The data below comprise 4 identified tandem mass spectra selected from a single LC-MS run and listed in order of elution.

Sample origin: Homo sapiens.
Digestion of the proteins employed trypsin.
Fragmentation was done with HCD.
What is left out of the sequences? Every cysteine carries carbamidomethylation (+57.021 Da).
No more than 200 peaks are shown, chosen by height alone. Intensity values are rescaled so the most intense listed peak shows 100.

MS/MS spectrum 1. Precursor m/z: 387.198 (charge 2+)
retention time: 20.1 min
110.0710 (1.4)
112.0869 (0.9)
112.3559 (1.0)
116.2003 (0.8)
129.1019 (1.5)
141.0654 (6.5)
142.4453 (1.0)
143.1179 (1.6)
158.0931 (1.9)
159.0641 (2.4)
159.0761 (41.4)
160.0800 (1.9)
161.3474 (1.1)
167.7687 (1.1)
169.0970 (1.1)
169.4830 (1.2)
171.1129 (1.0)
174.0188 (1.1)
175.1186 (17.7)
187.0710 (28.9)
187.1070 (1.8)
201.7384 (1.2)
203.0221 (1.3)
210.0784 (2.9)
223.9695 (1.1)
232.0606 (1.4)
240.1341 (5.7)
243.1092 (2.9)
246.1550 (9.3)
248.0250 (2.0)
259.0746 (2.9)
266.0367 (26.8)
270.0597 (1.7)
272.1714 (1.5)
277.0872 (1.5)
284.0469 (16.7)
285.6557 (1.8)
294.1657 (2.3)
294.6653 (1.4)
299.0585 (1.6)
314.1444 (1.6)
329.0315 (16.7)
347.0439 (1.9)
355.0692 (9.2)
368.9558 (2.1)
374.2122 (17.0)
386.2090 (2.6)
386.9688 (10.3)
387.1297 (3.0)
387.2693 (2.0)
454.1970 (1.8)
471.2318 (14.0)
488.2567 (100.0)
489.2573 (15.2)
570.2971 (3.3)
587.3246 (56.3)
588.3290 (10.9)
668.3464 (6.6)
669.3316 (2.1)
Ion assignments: 175.12 y1 | 246.16 y2 | 374.21 y3 | 488.26 y4 | 587.32 y5 | 294.17 y5^2 | 187.07 b2 | 158.09 y1-NH3 | 471.23 y4-NH3 | 570.30 y5-NH3 | 285.66 y5-NH3^2 | 159.08 a2 | 143.12 internal AV-CO | 171.11 internal AV | 243.11 internal NQ | 314.14 internal NQA | 112.09 R-NH3 immonium | 160.08 a2+i | 294.67 y5^2+i | 489.26 y4+i | 588.33 y5+i
Match: DAVNQAR
Chance of being right: 99%
Theoretical neutral mass: 772.3828 Da; Protein: Modulator of apoptosis 1 (MOAP1, Q96BY2); Neutral mass: 772.381 Da

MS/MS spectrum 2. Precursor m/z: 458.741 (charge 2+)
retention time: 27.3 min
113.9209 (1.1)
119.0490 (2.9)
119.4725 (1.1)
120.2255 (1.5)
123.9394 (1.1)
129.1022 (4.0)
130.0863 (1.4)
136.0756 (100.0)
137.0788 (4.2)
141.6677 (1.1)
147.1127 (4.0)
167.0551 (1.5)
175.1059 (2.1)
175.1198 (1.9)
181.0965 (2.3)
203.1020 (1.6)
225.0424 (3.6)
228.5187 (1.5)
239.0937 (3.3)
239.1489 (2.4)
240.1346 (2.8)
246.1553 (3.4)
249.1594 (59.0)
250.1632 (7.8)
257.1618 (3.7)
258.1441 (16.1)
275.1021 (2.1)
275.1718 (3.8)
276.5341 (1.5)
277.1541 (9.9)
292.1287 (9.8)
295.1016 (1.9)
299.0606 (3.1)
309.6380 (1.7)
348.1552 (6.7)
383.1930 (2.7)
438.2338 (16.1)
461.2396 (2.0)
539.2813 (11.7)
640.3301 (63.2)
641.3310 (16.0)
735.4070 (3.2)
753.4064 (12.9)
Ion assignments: 147.11 y1 | 275.17 y2 | 438.23 y3 | 539.28 y4 | 640.33 y5 | 753.41 y6 | 277.15 b2 | 129.10 y1-H2O | 130.09 y1-NH3 | 257.16 y2-H2O | 258.14 y2-NH3 | 735.41 y6-H2O | 461.24 b4-H2O | 249.16 a2 | 175.11 internal TT-CO | 203.10 internal TT | 292.13 internal YQ | 136.08 Y immonium | 137.08 Y immonium+i | 250.16 a2+i | 641.33 y5+i
Match: YLTTYQK
Chance of being right: 99%
Theoretical neutral mass: 915.4702 Da; Protein: Modulator of apoptosis 1 (MOAP1, Q96BY2); Neutral mass: 915.467 Da

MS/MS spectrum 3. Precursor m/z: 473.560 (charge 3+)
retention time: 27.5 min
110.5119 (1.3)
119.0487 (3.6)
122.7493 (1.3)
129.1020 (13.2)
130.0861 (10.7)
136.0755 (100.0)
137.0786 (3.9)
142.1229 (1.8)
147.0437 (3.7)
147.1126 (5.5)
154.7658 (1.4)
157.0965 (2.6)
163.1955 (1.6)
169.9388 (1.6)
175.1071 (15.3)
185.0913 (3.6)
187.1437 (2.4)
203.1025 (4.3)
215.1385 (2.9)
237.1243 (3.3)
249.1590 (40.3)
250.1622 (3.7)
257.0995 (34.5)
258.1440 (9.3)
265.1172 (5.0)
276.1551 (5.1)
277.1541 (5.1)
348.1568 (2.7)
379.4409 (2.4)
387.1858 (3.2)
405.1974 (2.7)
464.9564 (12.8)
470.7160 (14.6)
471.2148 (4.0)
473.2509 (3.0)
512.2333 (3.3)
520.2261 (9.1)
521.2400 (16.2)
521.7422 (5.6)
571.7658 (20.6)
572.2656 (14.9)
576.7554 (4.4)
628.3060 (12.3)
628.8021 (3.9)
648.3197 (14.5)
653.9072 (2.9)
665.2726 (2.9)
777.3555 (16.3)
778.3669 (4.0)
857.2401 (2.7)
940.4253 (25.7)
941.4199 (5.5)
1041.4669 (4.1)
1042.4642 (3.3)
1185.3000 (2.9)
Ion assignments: 147.11 y1 | 276.16 y2 | 405.20 y3 | 203.10 y3^2 | 520.23 y4 | 648.32 y5 | 777.36 y6 | 940.43 y7 | 470.72 y7^2 | 1041.47 y8 | 521.24 y8^2 | 571.77 y9^2 | 628.31 y10^2 | 277.15 b2 | 129.10 y1-H2O | 130.09 y1-NH3 | 258.14 y2-H2O | 387.19 y3-H2O | 512.23 y8-H2O^2 | 249.16 a2 | 187.14 internal LT-CO | 215.14 internal LT | 237.12 internal TY-CO | 265.12 internal TY | 136.08 Y immonium | 137.08 Y immonium+i | 250.16 a2+i | 471.21 y7^2+i | 521.74 y8^2+i | 572.27 y9^2+i | 628.80 y10^2+i | 1042.46 y8+i
Match: YLTTYQ[+0.9840]KDEEK
Chance of being right: 99%
Theoretical neutral mass: 1417.6613 Da; Protein: Modulator of apoptosis 1 (MOAP1, Q96BY2); Neutral mass: 1417.658 Da

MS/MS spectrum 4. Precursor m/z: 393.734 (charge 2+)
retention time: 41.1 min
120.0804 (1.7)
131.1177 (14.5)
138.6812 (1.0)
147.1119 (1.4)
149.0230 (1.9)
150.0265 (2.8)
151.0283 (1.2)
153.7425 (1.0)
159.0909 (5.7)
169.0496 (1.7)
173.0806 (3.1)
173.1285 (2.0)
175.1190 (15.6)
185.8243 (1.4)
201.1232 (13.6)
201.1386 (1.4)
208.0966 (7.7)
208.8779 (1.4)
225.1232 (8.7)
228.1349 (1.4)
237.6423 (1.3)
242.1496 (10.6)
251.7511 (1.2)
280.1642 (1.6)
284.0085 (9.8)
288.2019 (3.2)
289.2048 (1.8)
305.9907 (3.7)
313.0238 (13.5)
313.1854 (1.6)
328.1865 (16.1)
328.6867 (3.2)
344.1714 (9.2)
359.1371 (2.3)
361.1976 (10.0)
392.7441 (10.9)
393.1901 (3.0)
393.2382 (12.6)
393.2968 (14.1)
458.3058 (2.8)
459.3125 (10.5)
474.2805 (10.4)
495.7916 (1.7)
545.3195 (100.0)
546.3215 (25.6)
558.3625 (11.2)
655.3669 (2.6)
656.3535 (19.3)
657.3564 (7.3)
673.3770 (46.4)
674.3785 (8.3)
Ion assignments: 175.12 y1 | 361.20 y2 | 474.28 y3 | 545.32 y4 | 673.38 y5 | 242.15 b2 | 313.19 b3 | 344.17 y2-NH3 | 656.35 y5-NH3 | 225.12 b2-NH3 | 159.09 W immonium | 546.32 y4+i | 657.36 y5-NH3+i | 674.38 y5+i
Match: IQALWR
Chance of being right: 99%
Theoretical neutral mass: 785.4548 Da; Protein: Abnormal spindle-like microcephaly-associated protein (ASPM, Q8IZT6); Neutral mass: 785.453 Da